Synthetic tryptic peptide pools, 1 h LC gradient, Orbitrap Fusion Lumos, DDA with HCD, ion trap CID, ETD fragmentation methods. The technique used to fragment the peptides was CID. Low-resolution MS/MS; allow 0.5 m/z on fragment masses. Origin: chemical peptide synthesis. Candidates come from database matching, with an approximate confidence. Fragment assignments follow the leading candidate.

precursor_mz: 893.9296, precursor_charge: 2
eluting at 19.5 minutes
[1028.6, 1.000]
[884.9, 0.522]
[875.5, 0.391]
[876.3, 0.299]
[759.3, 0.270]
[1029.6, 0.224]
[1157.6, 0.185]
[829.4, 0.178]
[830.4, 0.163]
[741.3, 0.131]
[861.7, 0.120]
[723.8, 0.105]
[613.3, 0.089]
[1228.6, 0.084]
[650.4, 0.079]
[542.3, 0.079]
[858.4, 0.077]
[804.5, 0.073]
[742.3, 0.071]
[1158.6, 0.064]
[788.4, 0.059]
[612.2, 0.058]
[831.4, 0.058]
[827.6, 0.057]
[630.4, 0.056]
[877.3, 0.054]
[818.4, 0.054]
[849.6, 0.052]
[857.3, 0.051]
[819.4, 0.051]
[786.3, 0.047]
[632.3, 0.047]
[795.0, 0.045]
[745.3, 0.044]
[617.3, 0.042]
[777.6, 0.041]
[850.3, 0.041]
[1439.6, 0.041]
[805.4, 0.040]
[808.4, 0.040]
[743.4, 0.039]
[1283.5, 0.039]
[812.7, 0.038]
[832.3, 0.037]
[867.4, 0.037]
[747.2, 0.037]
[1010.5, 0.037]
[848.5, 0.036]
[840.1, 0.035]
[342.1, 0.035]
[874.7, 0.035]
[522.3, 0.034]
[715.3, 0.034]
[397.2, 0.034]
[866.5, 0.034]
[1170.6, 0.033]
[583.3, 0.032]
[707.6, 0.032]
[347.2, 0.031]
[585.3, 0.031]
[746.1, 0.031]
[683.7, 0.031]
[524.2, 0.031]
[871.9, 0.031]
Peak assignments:
y5+: 617.3
y6+ +Q: 745.3
y9+ +PGE: 1028.6
y10+ +E: 1157.6
y11+ +A: 1228.6
y12++ +A: 650.4
b6+: 630.4
b7+ +E: 759.3
b11+: 1170.6
b12+ +L: 1283.5
y7-NH3+: 857.3
y9-H2O+: 1010.5
b3-NH3+: 342.1
b5-NH3+: 542.3
b6-H2O+: 612.2
b6-NH3+: 613.3
b7-H2O+: 741.3
p-H2O++: 884.9
y9+ iso1: 1029.6
y10+ iso1: 1158.6
Peptide call: QTEEAAEPGEQLQTQK
Confidence: 99%
Modified residues: none
Formula: C73H119N21O31
Monoisotopic mass: 1785.8381 Da
Error: +3.7 ppm
Share of listed intensity explained: 52%
Termini: one end was not made by the enzyme
Order not shown by the fragments: Q1-E4, P8-E10, Q13-K16